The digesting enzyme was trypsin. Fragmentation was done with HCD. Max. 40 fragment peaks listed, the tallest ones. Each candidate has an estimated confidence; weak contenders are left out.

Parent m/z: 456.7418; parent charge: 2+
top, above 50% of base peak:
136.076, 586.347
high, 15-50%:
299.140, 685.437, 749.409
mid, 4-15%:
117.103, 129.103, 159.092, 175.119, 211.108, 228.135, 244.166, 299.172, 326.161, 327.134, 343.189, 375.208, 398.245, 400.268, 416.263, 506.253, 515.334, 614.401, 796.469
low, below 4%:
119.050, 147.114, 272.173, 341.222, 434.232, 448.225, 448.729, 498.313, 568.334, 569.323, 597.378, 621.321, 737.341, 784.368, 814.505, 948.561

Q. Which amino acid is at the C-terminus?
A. Lysine, written K.

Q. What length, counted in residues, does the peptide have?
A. 6 residues long.

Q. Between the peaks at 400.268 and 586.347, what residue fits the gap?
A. A gap of 186.079 fits tryptophan (W), residue mass 186.079.

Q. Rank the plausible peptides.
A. YYWRPK
Est. probability: 98%

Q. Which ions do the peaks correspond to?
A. 136.076 immonium Y, 586.347 y4, 299.140 a2, 749.409 y5, 343.189 int WR, 400.268 y3, 244.166 y2, 375.208 y5²⁺, 129.103 y1-H2O, 159.092 immonium W, 506.253 int YWR, 327.134 b2, 147.114 y1, 568.334 y4-H2O, 569.323 y4-NH3, 448.729 precursor-NH3²⁺ iso1, 448.225 precursor-NH3²⁺